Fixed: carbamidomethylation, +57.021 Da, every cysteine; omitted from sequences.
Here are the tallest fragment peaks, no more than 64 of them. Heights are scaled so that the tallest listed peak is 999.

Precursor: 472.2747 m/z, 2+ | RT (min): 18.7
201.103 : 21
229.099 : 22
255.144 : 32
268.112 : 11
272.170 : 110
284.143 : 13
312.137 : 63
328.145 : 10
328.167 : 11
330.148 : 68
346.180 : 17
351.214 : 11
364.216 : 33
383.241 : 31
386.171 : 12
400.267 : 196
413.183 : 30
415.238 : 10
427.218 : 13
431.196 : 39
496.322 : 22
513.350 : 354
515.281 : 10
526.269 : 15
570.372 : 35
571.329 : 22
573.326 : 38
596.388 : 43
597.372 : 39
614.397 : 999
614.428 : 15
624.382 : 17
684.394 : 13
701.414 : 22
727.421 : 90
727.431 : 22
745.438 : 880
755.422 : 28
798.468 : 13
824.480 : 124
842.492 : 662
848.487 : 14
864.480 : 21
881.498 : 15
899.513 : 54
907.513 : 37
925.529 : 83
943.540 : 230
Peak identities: 229.10 (internal PM); 255.14 (y2-NH3); 272.17 (y2); 312.14 (b3-H2O); 328.17 (internal MTL-H2O); 330.15 (b3); 346.18 (internal MTL); 364.22 (y6-H2O++); 383.24 (y3-NH3); 400.27 (y3); 413.18 (b4-H2O); 431.20 (b4); 496.32 (y4-NH3); 513.35 (y4); 526.27 (b5-H2O); 571.33 (internal PMTLK); 596.39 (y5-H2O); 597.37 (y5-NH3); 614.40 (y5); 727.43 (y6-H2O); 745.44 (y6); 824.48 (y7-H2O); 842.49 (y7); 943.54 (precursor)
Best candidate: TPMTLKPR (confident, 99%)
PTMs: none
Chemical formula: C41H74N12O11S
Monoisotopic mass: 942.5321 Da
Mass error: +2.9 ppm
Matched intensity: 87%
Cleavages seen: 6 of 7
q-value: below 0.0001
Source protein: Translation initiation factor IF-2 (infB, Q9AC25)
Order not shown by the fragments: P7-R8

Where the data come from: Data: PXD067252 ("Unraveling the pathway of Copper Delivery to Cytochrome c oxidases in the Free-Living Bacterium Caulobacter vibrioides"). Sample: Caulobacter vibrioides NA1000. Recorded for this sample: strain: NA1000; material: whole cells. The protease used was trypsin. The mass spectrometer was timsTOF Pro.